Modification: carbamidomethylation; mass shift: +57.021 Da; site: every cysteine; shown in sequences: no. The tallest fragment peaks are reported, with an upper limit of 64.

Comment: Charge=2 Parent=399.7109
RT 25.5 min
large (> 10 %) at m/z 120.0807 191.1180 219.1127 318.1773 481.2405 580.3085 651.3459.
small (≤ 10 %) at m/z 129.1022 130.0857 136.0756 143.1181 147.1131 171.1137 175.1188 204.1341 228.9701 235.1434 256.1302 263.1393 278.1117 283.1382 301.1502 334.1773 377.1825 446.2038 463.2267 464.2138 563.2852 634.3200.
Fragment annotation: 147.1131 [y1], 204.1341 [y2], 580.3085 [y5], 651.3459 [y6], 219.1127 [b2], 318.1773 [b3], 481.2405 [b4], 129.1022 [y1-H2O], 130.0857 [y1-NH3], 301.1502 [y3-NH3], 463.2267 [y4-H2O], 464.2138 [y4-NH3], 563.2852 [y5-NH3], 634.3200 [y6-NH3], 191.1180 [a2], 143.1181 [int. AV-CO], 171.1137 [int. AV], 235.1434 [int. VY-CO], 263.1393 [int. VY], 278.1117 [int. YN], 334.1773 [int. AVY], 377.1825 [int. VYN], 120.0807 [immonium F], 136.0756 [immonium Y]
Suggested sequence: FAVYNGK
Estimated confidence: very high
Modified residues: none
Monoisotopic mass: 797.4072 Da
Precursor mass error: +0.1 ppm
Matched intensity: 97%
Bonds covered: 6 of 6
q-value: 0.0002
Precursor neutral mass: 797.407 Da

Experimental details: Sample details: organism: Metallosphaera javensis and Candidatus Micrarchaeota ARM-1; material: whole cells; treatment: co-culture with symbiont ARM-1. Protein digestion was performed with trypsin. MS instrument: Orbitrap Exploris 480 | fragmentation: HCD.